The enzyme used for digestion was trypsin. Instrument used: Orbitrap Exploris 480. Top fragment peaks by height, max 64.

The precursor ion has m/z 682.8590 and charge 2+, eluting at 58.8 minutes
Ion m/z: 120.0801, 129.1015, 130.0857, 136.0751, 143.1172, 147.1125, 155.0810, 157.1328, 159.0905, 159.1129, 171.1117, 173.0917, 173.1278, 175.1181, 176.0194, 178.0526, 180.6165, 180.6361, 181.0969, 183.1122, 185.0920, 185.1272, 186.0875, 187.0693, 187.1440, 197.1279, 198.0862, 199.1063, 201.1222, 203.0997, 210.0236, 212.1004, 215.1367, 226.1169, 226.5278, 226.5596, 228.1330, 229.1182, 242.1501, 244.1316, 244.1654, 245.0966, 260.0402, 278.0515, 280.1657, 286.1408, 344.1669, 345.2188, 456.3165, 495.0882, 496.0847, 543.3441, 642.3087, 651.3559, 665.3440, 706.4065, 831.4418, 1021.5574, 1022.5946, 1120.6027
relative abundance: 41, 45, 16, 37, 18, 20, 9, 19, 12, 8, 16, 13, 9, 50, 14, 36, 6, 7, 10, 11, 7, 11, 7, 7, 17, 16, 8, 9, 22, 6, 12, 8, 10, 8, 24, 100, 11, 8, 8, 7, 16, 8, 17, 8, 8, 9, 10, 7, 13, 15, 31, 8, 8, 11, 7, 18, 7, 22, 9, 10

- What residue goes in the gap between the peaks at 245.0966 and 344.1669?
  The observed gap, 99.0703, agrees with the residue mass of valine (V), 99.0684.

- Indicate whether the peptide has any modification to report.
  Yes. Modification list: oxidation on M1.

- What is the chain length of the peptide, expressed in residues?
  12 amino acid residues.

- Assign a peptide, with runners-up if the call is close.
  M(ox)PVDSIYSPVLK
Confidence: 99%

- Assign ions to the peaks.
  129.1015: y1-18, 130.0857: y1-17, 136.0751: immonium Y, 147.1125: y1, 181.0969: b2-64, 245.0966: b2, 280.1657: b3-64, 344.1669: b3, 456.3165: y4, 543.3441: y5, 706.4065: y6, 1021.5574: y9, 1120.6027: y10

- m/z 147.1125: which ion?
  Assignment for m/z 147.1125: y1, i.e. the last residue (K), charge 1+.

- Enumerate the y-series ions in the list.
  y1, y4, y5, y6, y9 and y10.